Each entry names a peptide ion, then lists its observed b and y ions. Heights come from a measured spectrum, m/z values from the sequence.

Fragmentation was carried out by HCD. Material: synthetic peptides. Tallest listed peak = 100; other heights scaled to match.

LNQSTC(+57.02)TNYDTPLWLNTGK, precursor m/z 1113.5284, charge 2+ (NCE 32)
[928.525,100] [y8]
[532.309,81] [y5]
[419.225,73] [y4]
[718.388,66] [y6]
[1029.573,40] [y9]
[305.182,37] [y3]
[1144.600,32] [y10]
[228.134,31] [b2]
[356.193,26] [b3]
[1307.663,24] [y11]
[204.134,21] [y2]
[1421.706,17] [y12]
[1522.754,17] [y13]
[1682.784,11] [y14]
[831.472,9] [y7]
[1783.832,8] [y15]
[443.225,7] [b4]
[1082.457,5] [b9]
[1870.864,5] [y16]
[147.113,4] [y1]
[544.273,4] [b5]
[805.351,2] [b7]
[1298.532,2] [b11]
[919.394,1] [b8]

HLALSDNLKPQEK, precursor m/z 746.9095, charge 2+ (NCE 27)
[1242.669,100] [y11]
[251.150,99] [b2]
[501.267,83] [y4]
[992.552,39] [b9]
[1058.548,29] [y9]
[678.380,26] [y12++]
[435.271,23] [b4]
[1171.632,23] [y10]
[322.187,22] [b3]
[864.457,21] [b8]
[637.330,14] [b6]
[673.857,13] [b12++]
[1355.753,13] [y12]
[629.362,10] [y5]
[856.489,10] [y7]
[751.373,8] [b7]
[971.516,8] [y8]
[621.838,7] [y11++]
[522.303,6] [b5]
[276.155,4] [y2]
[609.336,4] [b11++]
[1217.664,4] [b11]
[586.320,3] [y10++]

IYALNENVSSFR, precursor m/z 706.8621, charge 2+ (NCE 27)
[1136.569,100] [y10]
[952.448,89] [y8]
[348.192,72] [b3]
[277.155,69] [b2]
[1065.532,51] [y9]
[496.251,36] [y4]
[709.363,32] [y6]
[838.405,31] [y7]
[595.320,12] [y5]
[409.219,11] [y3]
[650.320,10] [y11++]
[1299.633,10] [y11]
[533.270,6] [y9++]
[175.119,5] [y1]
[476.728,5] [y8++]
[568.788,5] [y10++]
[322.187,4] [y2]
[461.276,4] [b4]
[917.473,3] [b8]
[575.319,2] [b5]
[704.361,2] [b6]

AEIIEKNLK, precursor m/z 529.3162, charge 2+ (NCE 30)
[429.276,100] [y7++]
[744.461,94] [y6]
[201.087,83] [b2]
[631.377,64] [y5]
[857.545,58] [y7]
[314.171,42] [b3]
[493.798,22] [y8++]
[147.113,19] [y1]
[502.335,19] [y4]
[372.734,11] [y6++]
[374.240,11] [y3]
[260.197,6] [y2]
[427.255,6] [b4]
[798.436,6] [b7]
[911.520,6] [b8]
[556.298,3] [b5]

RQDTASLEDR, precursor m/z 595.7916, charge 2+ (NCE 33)
[175.119,100] [y1]
[1016.464,72] [b9]
[290.146,68] [y2]
[400.194,57] [b3]
[791.389,57] [y7]
[901.437,57] [b8]
[1034.475,30] [y9]
[772.395,18] [b7]
[906.416,15] [y8]
[659.311,12] [b6]
[572.279,10] [b5]
[285.167,7] [b2]
[690.342,7] [y6]
[501.242,3] [b4]
[619.305,3] [y5]
[419.188,2] [y3]

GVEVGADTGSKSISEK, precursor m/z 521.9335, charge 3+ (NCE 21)
[704.352,100] [y14++]
[590.296,84] [y12++]
[639.830,55] [y13++]
[157.097,22] [b2]
[286.140,17] [b3]
[385.208,8] [b4]
[526.267,7] [y10++]
[561.786,6] [y11++]
[468.753,4] [y9++]

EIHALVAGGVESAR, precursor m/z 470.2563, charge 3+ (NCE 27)
[462.231,100] [y4]
[675.342,43] [y7]
[848.462,35] [b9]
[333.188,31] [y3]
[663.382,29] [b6]
[564.314,27] [b5]
[618.321,17] [y6]
[746.379,15] [y8]
[451.230,13] [b4]
[561.299,10] [y5]
[734.420,10] [b7]
[281.153,9] [y5++]
[175.119,8] [y1]
[246.156,5] [y2]
[380.193,5] [b3]
[791.441,5] [b8]
[309.664,3] [y6++]
[338.175,3] [y7++]
[424.735,3] [b9++]
[373.693,2] [y8++]
[947.531,2] [b10]

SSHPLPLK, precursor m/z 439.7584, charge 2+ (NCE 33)
[147.113,100] [y1]
[732.404,79] [b7]
[357.250,74] [y3]
[567.386,37] [y5]
[522.267,35] [b5]
[312.130,26] [b3]
[352.726,17] [y6++]
[260.197,12] [y2]
[470.334,8] [y4]
[619.320,8] [b6]
[409.183,7] [b4]
[310.164,4] [b6++]
[284.197,3] [y5++]
[175.071,2] [b2]